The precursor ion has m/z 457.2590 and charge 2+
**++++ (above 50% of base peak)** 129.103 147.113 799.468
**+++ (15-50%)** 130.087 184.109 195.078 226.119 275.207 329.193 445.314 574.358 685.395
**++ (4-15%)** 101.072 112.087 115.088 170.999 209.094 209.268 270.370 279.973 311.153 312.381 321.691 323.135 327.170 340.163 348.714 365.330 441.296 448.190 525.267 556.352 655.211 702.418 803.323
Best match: NPQEAVKK [99%]
Mods: none | Calculated monoisotopic mass: 912.5029 Da | Precursor error: +0.6 ppm | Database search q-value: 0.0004 | From protein: Ribose import ATP-binding protein RbsA (rbsA, P36947) | Position in protein: 319-326 | Taxon: Bacillus subtilis | Precursor neutral mass: 912.503 Da
Assigned peaks: 101.072 [Imm-Q], 129.103 [y1-H2O], 130.087 [y1-NH3], 147.113 [y1], 184.109 [a2], 195.078 [b2-NH3], 226.119 [internal PQ], 275.207 [y2], 323.135 [b3-NH3], 340.163 [b3], 445.314 [y4], 525.267 [internal PQEAV], 556.352 [y5-H2O], 574.358 [y5], 685.395 [y6-NH3], 702.418 [y6], 799.468 [y7]

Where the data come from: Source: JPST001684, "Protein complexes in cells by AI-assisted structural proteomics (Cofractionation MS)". Organism(s): Bacillus subtilis subsp. subtilis str. 168. Experimental condition: strain: 168. Protease for the digest: trypsin. Source instrument: Q Exactive.